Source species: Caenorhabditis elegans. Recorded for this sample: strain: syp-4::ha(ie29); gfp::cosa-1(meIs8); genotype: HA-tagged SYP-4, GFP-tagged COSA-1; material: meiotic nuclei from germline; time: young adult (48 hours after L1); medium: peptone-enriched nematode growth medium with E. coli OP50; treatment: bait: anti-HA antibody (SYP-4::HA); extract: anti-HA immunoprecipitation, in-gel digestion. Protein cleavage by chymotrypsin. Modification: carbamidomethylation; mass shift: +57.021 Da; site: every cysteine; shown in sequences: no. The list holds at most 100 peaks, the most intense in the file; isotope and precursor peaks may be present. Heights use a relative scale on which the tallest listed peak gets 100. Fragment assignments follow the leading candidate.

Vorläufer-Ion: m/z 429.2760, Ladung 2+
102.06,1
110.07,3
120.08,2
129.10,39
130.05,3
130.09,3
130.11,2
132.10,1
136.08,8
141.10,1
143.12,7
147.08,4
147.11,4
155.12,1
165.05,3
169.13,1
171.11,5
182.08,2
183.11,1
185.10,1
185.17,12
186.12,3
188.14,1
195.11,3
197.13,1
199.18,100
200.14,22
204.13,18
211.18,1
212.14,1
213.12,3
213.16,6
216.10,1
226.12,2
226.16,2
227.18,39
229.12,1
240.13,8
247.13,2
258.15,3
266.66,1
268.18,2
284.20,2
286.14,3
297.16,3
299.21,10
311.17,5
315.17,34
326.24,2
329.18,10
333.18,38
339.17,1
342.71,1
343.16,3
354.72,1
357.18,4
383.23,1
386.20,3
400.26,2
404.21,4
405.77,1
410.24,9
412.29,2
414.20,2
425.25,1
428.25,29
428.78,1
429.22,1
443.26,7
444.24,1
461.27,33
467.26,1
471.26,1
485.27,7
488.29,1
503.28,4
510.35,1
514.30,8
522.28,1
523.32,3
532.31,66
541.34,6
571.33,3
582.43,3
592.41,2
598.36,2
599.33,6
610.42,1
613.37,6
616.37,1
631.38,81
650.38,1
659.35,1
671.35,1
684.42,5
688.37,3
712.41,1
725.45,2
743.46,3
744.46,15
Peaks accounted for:
147.11 → y1
204.13 → y2
333.18 → y3
461.27 → y4
532.31 → y5
266.66 → y5²⁺
631.38 → y6
744.46 → y7
227.18 → b2
326.24 → b3
129.10 → y1-H2O
130.09 → y1-NH3
186.12 → y2-H2O
315.17 → y3-H2O
443.26 → y4-H2O
444.24 → y4-NH3
514.30 → y5-H2O
258.15 → y5-NH3²⁺
613.37 → y6-H2O
199.18 → a2
143.12 → int. VA-CO
171.11 → int. VA
185.17 → int. LV-CO
200.14 → int. AK
213.16 → int. LV
284.20 → int. LVA
299.21 → int. VAK
311.17 → int. AKE-H2O
329.18 → int. AKE
386.20 → int. AKEG
412.29 → int. LVAK
428.25 → int. VAKE
102.06 → immonium E
130.11 → y1-H2O isotope
Possible identities:
* LLVAKEGK 0.99
Monoisotopic mass: 856.5382 Da | Cleavages seen: 7 of 7 | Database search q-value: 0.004 | Precursor neutral mass: 856.537 Da | Residues whose order the peaks leave open: none